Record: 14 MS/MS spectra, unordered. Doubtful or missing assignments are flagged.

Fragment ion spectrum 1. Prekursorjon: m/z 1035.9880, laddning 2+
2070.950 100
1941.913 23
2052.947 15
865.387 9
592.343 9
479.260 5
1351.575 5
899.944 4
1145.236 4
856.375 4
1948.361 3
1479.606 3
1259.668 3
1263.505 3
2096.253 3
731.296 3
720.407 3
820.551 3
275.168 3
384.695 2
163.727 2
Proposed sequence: EIVHIQAGQC[+305.0682]GNQIGAK 0.20; EIVHLQAGQC[+305.0682]GNQIGAK 0.20
Observed mass: 2069.961 Da
Fragment ions under the best match:
- y3, 275.17
- y11, 1351.58
- y12, 1479.61
- y14^2, 865.39
- y16, 1941.91
- b4, 479.26
- b5, 592.34
- b6, 720.41
- y10-17, 1263.51
- p, 2070.95

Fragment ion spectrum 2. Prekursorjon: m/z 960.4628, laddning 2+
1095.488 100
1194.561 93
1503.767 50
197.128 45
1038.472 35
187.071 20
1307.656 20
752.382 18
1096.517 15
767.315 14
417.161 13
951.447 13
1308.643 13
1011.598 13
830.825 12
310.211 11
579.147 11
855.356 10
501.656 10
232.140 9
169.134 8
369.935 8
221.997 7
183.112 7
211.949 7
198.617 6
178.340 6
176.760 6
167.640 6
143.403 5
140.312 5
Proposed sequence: GEETPVIVGSALC[+119.0041]ALEGR 0.85
Error: -0.9 ppm
Observed mass: 1918.911 Da
Fragment ions:
- y2, 232.14
- y6, 767.32
- y8, 951.45
- y9, 1038.47
- y10, 1095.49
- y11, 1194.56
- y12, 1307.66
- y14, 1503.77
- y14^2, 752.38
- b2, 187.07
- b4, 417.16
- int(PV-28), 169.13
- int(PV), 197.13
- int(PVI), 310.21

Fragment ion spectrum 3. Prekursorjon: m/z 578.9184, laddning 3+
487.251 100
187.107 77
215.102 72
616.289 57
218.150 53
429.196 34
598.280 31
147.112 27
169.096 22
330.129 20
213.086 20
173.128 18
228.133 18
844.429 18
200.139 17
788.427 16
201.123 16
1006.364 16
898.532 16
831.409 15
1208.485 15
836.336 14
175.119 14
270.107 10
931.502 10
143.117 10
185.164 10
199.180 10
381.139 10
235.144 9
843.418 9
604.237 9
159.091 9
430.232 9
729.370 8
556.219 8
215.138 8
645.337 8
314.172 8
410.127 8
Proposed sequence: VDVDVPDVNIEGPDAK and an iron(III) ion in place of three protons (+52.911 Da), position not fixed by the fragments 0.90
Observed mass: 1733.733 Da
Fragment ions:
- y1, 147.11
- y2, 218.15
- y4, 430.23
- y5, 487.25
- y6, 616.29
- y7, 729.37
- y8, 843.42
- y11^2, 604.24
- b2, 215.10
- b3, 314.17
- b4, 429.20
- b9, 1006.36
- y2-18, 200.14
- y2-17, 201.12
- y6-18, 598.28
- a2, 187.11
- int(PD), 213.09
- int(NI), 228.13
- int(GPD), 270.11
- int(DVD), 330.13

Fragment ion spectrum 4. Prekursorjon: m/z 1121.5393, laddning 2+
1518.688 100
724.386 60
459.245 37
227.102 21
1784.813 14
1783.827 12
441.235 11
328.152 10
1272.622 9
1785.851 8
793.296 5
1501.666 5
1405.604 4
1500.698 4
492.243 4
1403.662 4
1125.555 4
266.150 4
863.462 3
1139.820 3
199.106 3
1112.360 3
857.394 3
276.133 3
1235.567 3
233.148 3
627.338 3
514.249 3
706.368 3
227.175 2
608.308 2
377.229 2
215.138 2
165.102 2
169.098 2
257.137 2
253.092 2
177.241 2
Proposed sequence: LGIDDLVHFDFMDPPAPETL 0.90
Error: -1.0 ppm
Observed mass: 2241.064 Da
Fragment ions:
- y2, 233.15
- y4, 459.25
- y7, 724.39
- b5, 514.25
- b6, 627.34
- b8, 863.46
- b10, 1125.56
- b11, 1272.62
- b12, 1403.66
- b13, 1518.69
- b16, 1783.83
- y2-18, 215.14
- y4-18, 441.24
- y7-18, 706.37
- int(PA), 169.10
- int(PE-28), 199.11
- int(PE), 227.10
- int(PPA), 266.15
- int(PET), 328.15
- int(PPAPE), 492.24

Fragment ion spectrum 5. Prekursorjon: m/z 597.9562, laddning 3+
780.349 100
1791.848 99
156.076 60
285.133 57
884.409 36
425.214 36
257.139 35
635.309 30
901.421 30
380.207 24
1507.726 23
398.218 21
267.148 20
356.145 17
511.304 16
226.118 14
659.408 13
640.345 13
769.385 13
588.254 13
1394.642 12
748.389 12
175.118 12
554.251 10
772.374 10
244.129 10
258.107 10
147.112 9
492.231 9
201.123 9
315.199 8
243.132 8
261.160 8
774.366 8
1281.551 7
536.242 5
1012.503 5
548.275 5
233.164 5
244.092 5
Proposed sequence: HFLLEEDKPEEPTAH 0.99
Error: -0.4 ppm
Observed mass: 1790.847 Da
Fragment ions:
- y1, 156.08
- y4, 425.21
- y5, 554.25
- y7, 780.35
- y11, 1281.55
- y12, 1394.64
- y13, 1507.73
- b2, 285.13
- b3, 398.22
- b4, 511.30
- b5, 640.35
- b6, 769.39
- b7, 884.41
- b8, 1012.50
- y5-18, 536.24
- b3-18, 380.21
- b13-18^2, 774.37
- a2, 257.14
- p, 1791.85
- int(FL-28), 233.16
- int(LE), 243.13
- int(DK), 244.13
- int(FL), 261.16
- int(PEE), 356.15

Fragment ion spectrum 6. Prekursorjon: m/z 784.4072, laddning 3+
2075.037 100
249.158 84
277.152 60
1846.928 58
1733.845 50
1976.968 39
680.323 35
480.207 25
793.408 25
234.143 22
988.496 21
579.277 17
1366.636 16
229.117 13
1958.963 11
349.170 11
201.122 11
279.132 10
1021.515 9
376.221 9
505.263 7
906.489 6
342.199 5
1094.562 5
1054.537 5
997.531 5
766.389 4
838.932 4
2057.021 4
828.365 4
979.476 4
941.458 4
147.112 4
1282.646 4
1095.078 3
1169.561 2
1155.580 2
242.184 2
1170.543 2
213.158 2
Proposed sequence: YLVELGCIKP[+15.9949]LCD[-18.0106]LLTVMDSK 0.40
Observed mass: 2350.200 Da
Fragment ions:
- y1, 147.11
- y2, 234.14
- y3, 349.17
- y4, 480.21
- y5, 579.28
- y6, 680.32
- y7, 793.41
- y8, 906.49
- y16, 1733.85
- y17, 1846.93
- y18^2, 988.50
- y19, 2075.04
- y20^2, 1094.56
- b2, 277.15
- b3, 376.22
- b4, 505.26
- y18-17, 1958.96
- y18-18^2, 979.48
- y19-18, 2057.02
- a2, 249.16
- int(TV), 201.12
- int(LV), 213.16
- int(VE), 229.12
- int(IK), 242.18
- int(LVE), 342.20

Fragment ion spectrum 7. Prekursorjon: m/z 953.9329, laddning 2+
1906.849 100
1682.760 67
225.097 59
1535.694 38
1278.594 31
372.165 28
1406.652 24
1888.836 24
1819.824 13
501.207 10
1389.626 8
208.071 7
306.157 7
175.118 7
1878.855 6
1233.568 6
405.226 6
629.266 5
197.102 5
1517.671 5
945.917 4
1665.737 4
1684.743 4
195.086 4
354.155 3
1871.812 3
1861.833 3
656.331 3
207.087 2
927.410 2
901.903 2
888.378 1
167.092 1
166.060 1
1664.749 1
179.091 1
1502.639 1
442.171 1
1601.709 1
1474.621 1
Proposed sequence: SHFEQW[+15.9949]GT[-18.0106]LTDCVVMR 0.40
Observed mass: 1905.851 Da
Fragment ions:
- y1, 175.12
- y2, 306.16
- y3, 405.23
- y11, 1278.59
- y12, 1406.65
- y13, 1535.69
- y14, 1682.76
- y15, 1819.82
- b2, 225.10
- b3, 372.17
- b4, 501.21
- b5, 629.27
- b13, 1502.64
- b14, 1601.71
- y12-17, 1389.63
- y13-18, 1517.67
- y14-18, 1664.75
- y14-17, 1665.74
- y15-17^2, 901.90
- b2-18, 207.09
- b3-18, 354.16
- a2, 197.10
- p, 1906.85

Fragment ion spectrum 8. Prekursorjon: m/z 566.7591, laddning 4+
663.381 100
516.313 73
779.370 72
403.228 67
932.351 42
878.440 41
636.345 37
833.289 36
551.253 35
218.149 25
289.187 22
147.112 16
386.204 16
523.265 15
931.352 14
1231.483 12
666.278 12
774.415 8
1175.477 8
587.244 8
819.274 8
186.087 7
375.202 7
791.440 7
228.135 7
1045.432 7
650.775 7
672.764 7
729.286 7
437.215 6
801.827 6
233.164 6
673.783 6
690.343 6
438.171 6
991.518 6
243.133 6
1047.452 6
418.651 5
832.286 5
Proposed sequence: LGEHNIDVLEGNEQFINAAK, carrying an iron(III) ion in place of three protons (+52.911 Da) at an undetermined site 0.90
Observed mass: 2263.007 Da
Fragment ions:
- y1, 147.11
- y2, 218.15
- y3, 289.19
- y4, 403.23
- y5, 516.31
- y6, 663.38
- y7, 791.44
- y18^2, 1047.45
- b4, 437.22
- b5, 551.25
- b7, 779.37
- b8, 878.44
- b9, 991.52
- b10^2, 587.24
- y4-17, 386.20
- y7-17, 774.42
- a5, 523.27
- int(NA), 186.09
- int(NI), 228.14
- int(FIN), 375.20
- int(GEHN), 438.17

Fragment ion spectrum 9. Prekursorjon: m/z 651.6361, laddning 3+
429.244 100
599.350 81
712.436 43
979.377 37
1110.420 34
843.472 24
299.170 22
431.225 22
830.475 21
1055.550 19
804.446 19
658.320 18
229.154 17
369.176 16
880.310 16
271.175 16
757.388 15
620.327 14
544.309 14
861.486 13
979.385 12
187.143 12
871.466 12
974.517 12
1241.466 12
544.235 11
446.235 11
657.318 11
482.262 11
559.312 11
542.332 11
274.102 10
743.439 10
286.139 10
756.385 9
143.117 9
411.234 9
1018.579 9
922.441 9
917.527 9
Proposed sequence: KDC[+305.0682]EVVMMIGLPGAGK 0.35
Observed mass: 1951.886 Da
Fragment ions:
- y5, 429.24
- y6, 542.33
- y7, 599.35
- y8, 712.44
- y9, 843.47
- y10, 974.52
- b5, 880.31
- b6, 979.39
- b7, 1110.42
- b8, 1241.47

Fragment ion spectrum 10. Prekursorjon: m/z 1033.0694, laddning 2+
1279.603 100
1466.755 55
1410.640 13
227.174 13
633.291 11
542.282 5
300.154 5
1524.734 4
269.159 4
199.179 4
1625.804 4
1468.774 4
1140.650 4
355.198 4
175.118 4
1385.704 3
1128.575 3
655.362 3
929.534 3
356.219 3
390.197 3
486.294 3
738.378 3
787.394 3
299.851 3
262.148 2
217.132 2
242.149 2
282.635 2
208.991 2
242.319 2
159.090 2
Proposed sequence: LLLTGTPLQNNLEELFHL 0.90
Error: -0.6 ppm
Observed mass: 2064.124 Da
Fragment ions:
- y2, 269.16
- y6, 787.39
- y12, 1466.76
- b2, 227.17
- a2, 199.18

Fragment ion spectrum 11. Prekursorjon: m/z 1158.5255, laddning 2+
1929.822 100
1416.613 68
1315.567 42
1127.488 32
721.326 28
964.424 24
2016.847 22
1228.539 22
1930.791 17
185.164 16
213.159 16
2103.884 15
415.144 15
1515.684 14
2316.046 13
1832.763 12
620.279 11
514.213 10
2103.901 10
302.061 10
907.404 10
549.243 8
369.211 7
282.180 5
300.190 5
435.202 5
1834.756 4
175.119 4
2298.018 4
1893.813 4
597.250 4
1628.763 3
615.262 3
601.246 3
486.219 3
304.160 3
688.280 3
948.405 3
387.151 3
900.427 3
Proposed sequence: LVSSP[+15.9949]CCIVT[-18.0106]STYGWTANMER 0.40
Observed mass: 2315.036 Da
Fragment ions:
- y1, 175.12
- y2, 304.16
- y3, 435.20
- y4, 549.24
- y5, 620.28
- y6, 721.33
- y7, 907.40
- y8, 964.42
- y9, 1127.49
- y10, 1228.54
- y11, 1315.57
- y17, 1929.82
- y18, 2016.85
- y19, 2103.90
- b2, 213.16
- b3, 300.19
- b3-18, 282.18
- b4-18, 369.21
- b7-18, 688.28
- b9-18, 900.43
- a2, 185.16
- p, 2316.05
- int(P[+15.9949]CCIVT[-18.0106]), 615.26

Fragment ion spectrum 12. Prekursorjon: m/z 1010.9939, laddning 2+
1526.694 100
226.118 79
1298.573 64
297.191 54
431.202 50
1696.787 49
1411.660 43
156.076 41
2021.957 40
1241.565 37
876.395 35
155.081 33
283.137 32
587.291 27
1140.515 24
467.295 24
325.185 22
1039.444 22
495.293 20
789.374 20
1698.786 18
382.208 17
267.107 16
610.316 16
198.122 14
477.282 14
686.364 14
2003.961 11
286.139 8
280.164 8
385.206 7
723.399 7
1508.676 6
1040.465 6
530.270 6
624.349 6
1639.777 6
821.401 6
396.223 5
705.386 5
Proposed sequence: GPAVGIDLGTTYSCVGVFQH 0.99
Error: +0.4 ppm
Observed mass: 2019.973 Da
Fragment ions:
- y1, 156.08
- y3, 431.20
- y4, 530.27
- y5, 587.29
- y6, 686.36
- y7, 789.37
- y8, 876.40
- y10, 1140.52
- y11, 1241.57
- y12, 1298.57
- y13, 1411.66
- y14, 1526.69
- y15, 1639.78
- y16, 1696.79
- b2, 155.08
- b3, 226.12
- b4, 325.19
- b5, 382.21
- b6, 495.29
- b7, 610.32
- b8, 723.40
- y2-17, 267.11
- y14-18, 1508.68
- b6-18, 477.28
- b8-18, 705.39
- a3, 198.12
- a4, 297.19
- a6, 467.30
- int(GID), 286.14
- int(VGID), 385.21

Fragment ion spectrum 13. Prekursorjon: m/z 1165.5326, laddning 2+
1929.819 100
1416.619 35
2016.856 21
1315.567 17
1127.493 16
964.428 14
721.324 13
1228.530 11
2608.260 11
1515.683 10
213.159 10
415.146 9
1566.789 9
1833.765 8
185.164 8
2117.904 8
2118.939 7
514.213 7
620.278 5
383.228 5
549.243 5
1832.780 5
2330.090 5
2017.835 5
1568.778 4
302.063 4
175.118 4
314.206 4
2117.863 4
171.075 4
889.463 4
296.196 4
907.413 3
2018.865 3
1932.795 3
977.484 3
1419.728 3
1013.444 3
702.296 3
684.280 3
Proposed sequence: LVTSPCCIVTSTYGW[+15.9949]T[-18.0106]ANMER 0.30; LVTSP[+15.9949]CCIVTSTYGWT[-18.0106]ANMER 0.05
Observed mass: 2329.051 Da
Fragment ions under the best match:
- y1, 175.12
- y4, 549.24
- y5, 620.28
- y16, 1832.78
- y17, 1929.82
- y18, 2016.86
- y19, 2117.90
- b2, 213.16
- b3, 314.21
- b3-18, 296.20
- b4-18, 383.23
- a2, 185.16

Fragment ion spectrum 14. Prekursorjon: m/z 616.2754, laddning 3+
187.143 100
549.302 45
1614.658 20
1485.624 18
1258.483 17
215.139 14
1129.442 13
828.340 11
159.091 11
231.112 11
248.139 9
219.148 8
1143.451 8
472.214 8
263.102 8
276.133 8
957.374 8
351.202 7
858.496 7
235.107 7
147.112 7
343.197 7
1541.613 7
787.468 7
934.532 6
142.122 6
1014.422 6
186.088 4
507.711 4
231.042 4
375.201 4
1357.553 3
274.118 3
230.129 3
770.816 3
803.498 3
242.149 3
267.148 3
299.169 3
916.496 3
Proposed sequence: TIQFVDWC[+305.0682]PTGFK 0.90
Error: -1.2 ppm
Observed mass: 1845.804 Da
Fragment ions:
- y1, 147.11
- y3, 351.20
- y5, 549.30
- y6, 957.37
- y7, 1143.45
- y8, 1258.48
- y9, 1357.55
- b2, 215.14
- b3, 343.20
- y11-18, 1614.66
- a2, 187.14
- int(IQ), 242.15
- int(QF-28), 248.14
- int(QF), 276.13
- int(QFV), 375.20
- immonium W, 159.09

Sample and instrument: Sample organism: Homo sapiens. The study develops a BioID proximity-labelling design for endogenous p53 in which a T2A-BirA* module is knocked into the TP53 locus and a base editor converts T2A cleavage into a p53-BirA* fusion, giving isogenic control and bait populations. Endogenous-design samples are compared with forced overexpression of p53-BirA* and parental controls by label-free quantification after doxorubicin treatment, in biological triplicate. Protease for the digest: trypsin. The instrument was Q Exactive. Fragment peaks have been charge-reduced to 1+ wherever their charge could be determined.